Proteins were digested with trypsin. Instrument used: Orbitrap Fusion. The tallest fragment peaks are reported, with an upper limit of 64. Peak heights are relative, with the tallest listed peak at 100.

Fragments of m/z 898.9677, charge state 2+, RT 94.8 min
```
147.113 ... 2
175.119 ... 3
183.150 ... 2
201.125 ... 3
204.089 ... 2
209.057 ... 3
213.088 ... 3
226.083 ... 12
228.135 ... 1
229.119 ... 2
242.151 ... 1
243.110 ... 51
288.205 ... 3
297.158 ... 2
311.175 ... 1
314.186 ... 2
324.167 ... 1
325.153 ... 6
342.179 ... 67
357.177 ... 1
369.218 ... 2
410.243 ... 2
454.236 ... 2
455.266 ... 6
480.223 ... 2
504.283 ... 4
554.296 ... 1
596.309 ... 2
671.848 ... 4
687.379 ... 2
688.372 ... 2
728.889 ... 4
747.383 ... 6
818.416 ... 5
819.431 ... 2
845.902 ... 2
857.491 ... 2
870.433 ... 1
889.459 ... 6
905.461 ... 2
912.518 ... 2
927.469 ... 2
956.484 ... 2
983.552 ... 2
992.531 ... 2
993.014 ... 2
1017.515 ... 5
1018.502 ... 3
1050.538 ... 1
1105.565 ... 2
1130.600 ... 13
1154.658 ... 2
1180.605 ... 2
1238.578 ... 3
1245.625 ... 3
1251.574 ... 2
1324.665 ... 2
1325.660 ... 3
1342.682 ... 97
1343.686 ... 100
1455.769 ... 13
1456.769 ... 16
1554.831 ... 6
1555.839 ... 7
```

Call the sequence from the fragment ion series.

Precursor m/z 898.9677, charge 2+, neutral mass 1795.921 Da.

From a start of water plus a proton (19.018), the y ions read from the C-terminal end:
y1 175.119: +156.101 = R
y2 288.205: +113.086 = L/I
y4 504.283: +216.078 = a gap (could be D + T, or E + S, in either order)
y6 747.383: +243.100 = a gap (could be D + Q, or E + N, or G + W, in either order)
y7 818.416: +71.033 = A
y8 889.459: +71.043 = A
y9 1017.515: +128.056 = Q
y10 1130.600: +113.085 = L/I
y11 1245.625: +115.025 = D
y12 1342.682: +97.057 = P
y13 1455.769: +113.087 = L/I
y14 1554.831: +99.062 = V
Spacing between the final y ion and MH+: 242.10 = a gap (could be N + Q, in either order)

The b ladder begins at 1.007 (a proton) and is read from the N-terminus:
b2 243.110: +242.103 = a gap (could be N + Q, in either order)
b3 342.179: +99.069 = V
b4 455.266: +113.087 = L/I

Combined: <gap 242.103>VLPDLQAA<gap 243.100><gap 216.078>LR. These steps give only the mass of each gap. Mass does not tell L from I, so L stands for either.

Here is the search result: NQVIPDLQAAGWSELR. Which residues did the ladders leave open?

NQ accounts for the 242.103 gap (calc. 242.102).
GW accounts for the 243.100 gap (calc. 243.101).
SE accounts for the 216.078 gap (calc. 216.075).
The peptide's calculated mass is 1795.922 Da.

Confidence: very strong
What each peak is: 175.119 y1 | 201.125 internal DL-CO | 213.088 internal PD | 226.083 b2-NH3 | 228.135 internal QV | 229.119 internal DL | 242.151 internal LQ | 243.110 b2 | 288.205 y2 | 314.186 a3 | 324.167 b3-H2O | 325.153 b3-NH3 | 342.179 b3 | 357.177 internal DLQ | 454.236 internal PDLQ | 455.266 b4 | 504.283 y4 | 596.309 internal PDLQAA | 671.848 y12^2+ | 747.383 y6 | 818.416 y7 | 889.459 y8 | 1017.515 y9 | 1130.600 y10 | 1245.625 y11 | 1324.665 y12-H2O | 1325.660 y12-NH3 | 1342.682 y12 | 1343.686 y12 isotope | 1455.769 y13 | 1456.769 y13 isotope | 1554.831 y14 | 1555.839 y14 isotope